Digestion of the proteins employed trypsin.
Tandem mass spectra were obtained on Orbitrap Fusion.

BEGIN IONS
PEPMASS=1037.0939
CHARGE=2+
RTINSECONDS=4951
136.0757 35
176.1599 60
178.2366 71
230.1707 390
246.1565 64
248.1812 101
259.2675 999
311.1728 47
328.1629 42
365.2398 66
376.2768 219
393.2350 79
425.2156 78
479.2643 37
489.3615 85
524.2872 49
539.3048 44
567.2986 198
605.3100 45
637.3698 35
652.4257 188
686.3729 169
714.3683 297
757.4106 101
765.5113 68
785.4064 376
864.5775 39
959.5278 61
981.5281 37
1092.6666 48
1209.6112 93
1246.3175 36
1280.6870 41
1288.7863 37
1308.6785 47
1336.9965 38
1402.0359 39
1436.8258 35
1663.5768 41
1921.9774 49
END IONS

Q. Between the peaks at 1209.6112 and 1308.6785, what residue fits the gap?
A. A difference of 99.0673 is observed; it matches valine (V), residue mass 99.0684.

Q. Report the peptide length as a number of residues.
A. A total of 14 residues.

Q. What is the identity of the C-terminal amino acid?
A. The residue is lysine (K).

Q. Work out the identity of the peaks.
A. 376.28 (y(1) +K(tmt)) | 489.36 (y(2) +I) | 652.43 (y(3) +Y) | 765.51 (y(4) +I) | 864.58 (y(5) +V) | 1092.67 (y(7) +NN) | 1288.79 (y(9) +PV) | 393.24 (b(1) +(tmt)-Y) | 567.30 (b(3) +SS) | 714.37 (b(4) +F) | 785.41 (b(5) +A) | 981.53 (b(7) +PV) | 1209.61 (b(9) +NN) | 1308.68 (b(10) +V) | 365.24 (a(1)) | 539.30 (a(3)) | 686.37 (a(4)) | 757.41 (a(5)) | 1280.69 (a(10)) | 311.17 (int PVN) | 328.16 (int VNN) | 425.22 (int PVNN) | 524.29 (int PVNNV) | 637.37 (int PVNNVI) | 136.08 (immonium Y) | 230.17 (tag ion)

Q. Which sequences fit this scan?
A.
  (tmt)-YSSFAPVNNVIYIK(tmt) - very high, 99%

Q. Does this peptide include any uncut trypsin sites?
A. Missed sites: 0.

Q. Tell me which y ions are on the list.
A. y1, y2, y3, y4, y5, y7 and y9.

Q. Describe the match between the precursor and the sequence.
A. The calculated m/z equals 1037.0929; accordingly, the error equals +1.0 ppm.